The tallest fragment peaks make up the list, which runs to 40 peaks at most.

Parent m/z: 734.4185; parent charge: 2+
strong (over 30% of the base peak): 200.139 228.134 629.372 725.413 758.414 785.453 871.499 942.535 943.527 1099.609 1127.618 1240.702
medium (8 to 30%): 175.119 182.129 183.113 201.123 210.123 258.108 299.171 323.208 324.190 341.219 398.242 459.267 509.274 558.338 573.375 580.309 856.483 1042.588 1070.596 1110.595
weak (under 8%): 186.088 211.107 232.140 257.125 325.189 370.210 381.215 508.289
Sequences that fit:
#1 QVLGQAIEAVNLGR | very strong, 99%
Modified residues: none; Molecular formula: C63H110N20O20; Explained intensity: 71%; From protein: Inositol-1-monophosphatase (B9G79_02775, A0A1Z3N521)
Annotated peaks:
| m/z | ion |
|---|---|
| 175.119 | y1 |
| 232.140 | y2 |
| 459.267 | y4 |
| 558.338 | y5 |
| 629.372 | y6 |
| 758.414 | y7 |
| 871.499 | y8 |
| 942.535 | y9 |
| 1070.596 | y10 |
| 1127.618 | y11 |
| 1240.702 | y12 |
| 228.134 | b2 |
| 341.219 | b3 |
| 398.242 | b4 |
| 1110.595 | y11-NH3 |
| 210.123 | b2-H2O |
| 211.107 | b2-NH3 |
| 323.208 | b3-H2O |
| 324.190 | b3-NH3 |
| 381.215 | b4-NH3 |
| 508.289 | b5-H2O |
| 509.274 | b5-NH3 |
| 580.309 | b6-NH3 |
| 200.139 | a2 |
| 725.413 | parent-H2O++ |
| 186.088 | GQ internal |
| 257.125 | GQA internal |
| 299.171 | LGQ internal |
| 370.210 | LGQA internal |
Further peaks fit a co-eluting peptide: AGELGVSAPDALTLR (2+, m/z 735.40): b3 258.108, y5 573.375, y7 785.453, y8 856.483, y9 943.527, y10 1042.588, y11 1099.609

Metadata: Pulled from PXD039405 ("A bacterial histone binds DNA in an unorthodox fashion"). Sample conditions: organism: Bdellovibrio bacteriovorus; material: cells; extract: whole cell extract; method: Q Exactive, HCD, 120 min gradient. Peptides were produced with trypsin as the protease. Spectra were acquired by HCD fragmentation.